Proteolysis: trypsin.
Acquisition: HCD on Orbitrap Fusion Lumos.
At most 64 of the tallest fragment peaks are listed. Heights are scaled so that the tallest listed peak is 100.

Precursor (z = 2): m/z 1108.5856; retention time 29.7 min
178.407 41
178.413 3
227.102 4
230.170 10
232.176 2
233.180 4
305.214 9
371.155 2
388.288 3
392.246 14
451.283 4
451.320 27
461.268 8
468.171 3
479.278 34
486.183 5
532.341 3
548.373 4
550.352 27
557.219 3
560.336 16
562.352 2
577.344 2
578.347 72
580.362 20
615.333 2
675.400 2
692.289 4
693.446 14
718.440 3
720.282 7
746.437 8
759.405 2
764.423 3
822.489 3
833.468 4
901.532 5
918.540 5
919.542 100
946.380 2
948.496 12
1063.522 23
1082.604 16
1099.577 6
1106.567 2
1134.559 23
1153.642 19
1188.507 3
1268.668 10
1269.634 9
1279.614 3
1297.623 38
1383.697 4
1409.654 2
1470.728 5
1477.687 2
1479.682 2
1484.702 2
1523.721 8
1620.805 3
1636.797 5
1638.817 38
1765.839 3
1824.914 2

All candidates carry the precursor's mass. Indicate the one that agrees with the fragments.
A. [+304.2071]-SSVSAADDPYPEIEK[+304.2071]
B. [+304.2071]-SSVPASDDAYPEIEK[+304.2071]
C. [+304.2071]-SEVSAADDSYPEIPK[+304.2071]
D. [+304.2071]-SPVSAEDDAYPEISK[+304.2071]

B fits best.

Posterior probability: 99%
Labelled peaks: 227.102: internal PE; 305.214: intact tag; 371.155: internal PASD; 392.246: b1; 451.283: a2; 451.320: y1; 461.268: b2-H2O; 479.278: b2; 486.183: internal PASDD; 550.352: a3; 557.219: internal PASDDA; 560.336: b3-H2O; 562.352: y2-H2O; 578.347: b3; 580.362: y2; 675.400: b4; 693.446: y3; 718.440: a5; 746.437: b5; 822.489: y4; 833.468: b6; 901.532: y5-H2O; 919.542: y5; 948.496: b7; 1063.522: b8; 1082.604: y6; 1099.577: parent-H2O++; 1106.567: a9; 1134.559: b9; 1153.642: y7; 1268.668: y8; 1269.634: a10; 1279.614: b10-H2O; 1297.623: b10; 1383.697: y9; 1470.728: y10; 1523.721: b12; 1620.805: y12-H2O; 1636.797: b13; 1638.817: y12; 1765.839: b14; 1824.914: y14